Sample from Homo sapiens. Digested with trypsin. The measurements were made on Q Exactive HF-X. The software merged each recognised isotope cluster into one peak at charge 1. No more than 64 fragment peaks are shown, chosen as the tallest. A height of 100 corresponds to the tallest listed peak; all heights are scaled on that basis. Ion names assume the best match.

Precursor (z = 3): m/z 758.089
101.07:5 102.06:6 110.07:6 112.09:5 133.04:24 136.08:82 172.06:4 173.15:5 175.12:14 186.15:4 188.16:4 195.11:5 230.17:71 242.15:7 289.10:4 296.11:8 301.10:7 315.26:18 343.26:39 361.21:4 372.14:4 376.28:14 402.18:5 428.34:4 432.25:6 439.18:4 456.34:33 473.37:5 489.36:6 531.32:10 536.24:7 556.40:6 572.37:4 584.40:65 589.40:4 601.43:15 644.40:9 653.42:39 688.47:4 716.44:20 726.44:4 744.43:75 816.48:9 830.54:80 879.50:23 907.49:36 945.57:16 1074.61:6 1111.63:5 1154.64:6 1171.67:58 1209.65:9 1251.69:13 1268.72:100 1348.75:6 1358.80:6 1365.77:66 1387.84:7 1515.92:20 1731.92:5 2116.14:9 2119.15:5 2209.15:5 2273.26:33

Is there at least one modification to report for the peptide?
Yes, report a TMT 6/10/11-plex tag on the N-terminus, carbamidomethylation on C4 and a TMT 6/10/11-plex tag on K14.

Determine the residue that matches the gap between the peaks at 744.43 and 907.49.
The match is tyrosine (Y): gap 163.06, residue mass 163.06.

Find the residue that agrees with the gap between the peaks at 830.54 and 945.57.
That is a gap of 115.03, so it matches aspartate (D) (residue mass 115.03).

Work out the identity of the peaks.
175.12 y(1) +R | 589.40 y(3) +K[TMT6plex]G | 688.47 y(4) +V | 830.54 y(6) +AA | 945.57 y(7) +D | 1074.61 y(8) +E | 1171.67 y(9) +P | 1268.72 y(10) +P | 1365.77 y(11) +P | 343.26 b(1) +[TMT6plex]-L | 456.34 b(2) +L | 584.40 b(3) +Q | 744.43 b(4) +C[Carbamidomethyl] | 907.49 b(5) +Y | 572.37 y(3)-17 | 1154.64 y(9)-17 | 1251.69 y(10)-17 | 1348.75 y(11)-17 | 315.26 a(1) | 428.34 a(2) | 556.40 a(3) | 716.44 a(4) | 879.50 a(5) | 195.11 internal-PP | 242.15 internal-LQ | 289.10 internal-QC[Carbamidomethyl] | 402.18 internal-LQC[Carbamidomethyl] | 439.18 internal-PPED | 536.24 internal-PPPED | 101.07 imm. Q | 102.06 imm. E | 112.09 imm. R-17 | 133.04 imm. C(cam) | 136.08 imm. Y | 230.17 cleaved tag

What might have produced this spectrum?
* [TMT6plex]-LLQC[Carbamidomethyl]YPPPEDAAVK[TMT6plex]GR (confidence 99%)

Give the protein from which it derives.
AP-2 complex subunit alpha-1 (AP2A1, O95782), residues 264 to 279.

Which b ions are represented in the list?
b1, b2, b3, b4 and b5.

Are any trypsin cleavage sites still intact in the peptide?
1, C-terminal to K14.